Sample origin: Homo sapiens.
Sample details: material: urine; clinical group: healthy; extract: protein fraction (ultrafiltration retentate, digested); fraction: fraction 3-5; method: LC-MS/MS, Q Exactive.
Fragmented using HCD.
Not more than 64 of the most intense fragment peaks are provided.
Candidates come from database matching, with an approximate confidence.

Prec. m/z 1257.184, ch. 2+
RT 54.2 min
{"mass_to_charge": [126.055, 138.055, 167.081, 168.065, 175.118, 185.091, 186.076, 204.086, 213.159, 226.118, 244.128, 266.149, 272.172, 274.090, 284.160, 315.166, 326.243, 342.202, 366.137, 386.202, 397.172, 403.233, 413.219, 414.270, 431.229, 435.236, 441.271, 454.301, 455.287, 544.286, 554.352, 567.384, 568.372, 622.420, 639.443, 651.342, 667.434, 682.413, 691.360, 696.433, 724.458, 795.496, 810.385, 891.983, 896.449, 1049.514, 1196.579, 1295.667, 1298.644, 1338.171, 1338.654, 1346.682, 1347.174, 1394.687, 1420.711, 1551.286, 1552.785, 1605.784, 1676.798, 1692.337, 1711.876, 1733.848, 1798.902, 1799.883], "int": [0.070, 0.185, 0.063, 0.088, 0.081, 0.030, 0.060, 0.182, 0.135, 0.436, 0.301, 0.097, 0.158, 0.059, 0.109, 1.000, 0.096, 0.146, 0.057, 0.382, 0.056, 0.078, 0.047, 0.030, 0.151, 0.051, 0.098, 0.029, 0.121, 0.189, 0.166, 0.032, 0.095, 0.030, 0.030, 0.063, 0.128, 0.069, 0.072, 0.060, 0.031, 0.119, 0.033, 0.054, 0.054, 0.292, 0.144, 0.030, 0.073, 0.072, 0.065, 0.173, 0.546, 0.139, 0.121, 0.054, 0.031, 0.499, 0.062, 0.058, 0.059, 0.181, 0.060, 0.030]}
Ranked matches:
  LVLLDLIGAPNPTFPNFFPNSAR: near certain, 98%
Modified residues: none
Theoretical neutral mass: 2512.3478 Da
Intensity explained: 36%
Cleavages seen: 13 of 22
From protein: Glutaminyl-peptide cyclotransferase (QPCT, Q16769)
Residues: 244-266
Taxon: Homo sapiens
Measured neutral mass: 2512.353 Da
Peak labels: 175.118 y1, 213.159 b2, 226.118 GAP internal, 326.243 b3, 342.202 LLD internal, 441.271 VLLD internal, 455.287 LLDL internal, 544.286 y5, 554.352 b5, 639.443 a6, 667.434 b6, 691.360 y6, 1049.514 y9, 1196.579 y10, 1394.687 y12, 1605.784 y14, 1676.798 y15, 1733.848 y16